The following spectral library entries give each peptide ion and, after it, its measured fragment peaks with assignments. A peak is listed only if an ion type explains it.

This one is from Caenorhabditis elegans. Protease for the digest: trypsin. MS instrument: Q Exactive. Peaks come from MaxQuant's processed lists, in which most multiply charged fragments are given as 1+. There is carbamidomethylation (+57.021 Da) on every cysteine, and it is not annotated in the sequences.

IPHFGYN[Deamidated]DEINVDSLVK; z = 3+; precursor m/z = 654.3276
147.11 10 y1+
215.14 58 y4-NH3++
246.18 14 y2+
298.14 4 int. DSL-H2O
316.15 4 int. DSL
348.20 3 b3+
416.18 3 int. NVDS
446.30 14 y4+
473.21 4 b8++
495.28 3 b4+
561.32 38 y5+
660.39 24 y6+
715.36 6 b6+
774.44 100 y7+
830.38 6 b7+
887.51 7 y8+
945.41 13 b8+
1074.44 40 b9+
Reliability: high, 99%

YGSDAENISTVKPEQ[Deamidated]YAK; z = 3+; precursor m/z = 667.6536
147.11 41 y1+
193.10 43 a2+
200.14 26 y2-H2O+
218.15 21 y2+
221.09 86 b2+
315.13 8 int. AEN
356.15 9 int. PEQ[Deamidated]
381.21 7 y3+
736.35 77 y6+
847.42 13 y15++
864.45 43 y7+
963.52 24 y8+
1064.55 15 y9+
1151.59 96 y10+
1378.72 52 y12+
1507.76 18 y13+
1578.80 47 y14+
1780.86 47 y16+
1837.88 100 y17+
Reliability: fairly high, 95%

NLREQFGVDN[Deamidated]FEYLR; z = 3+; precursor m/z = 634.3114
175.12 14 y1+
200.14 17 a2+
451.27 9 y3+
580.31 28 y4+
727.37 17 y5+
842.40 23 y6+
845.43 41 b7+
957.43 100 y7+
Reliability: high, 99%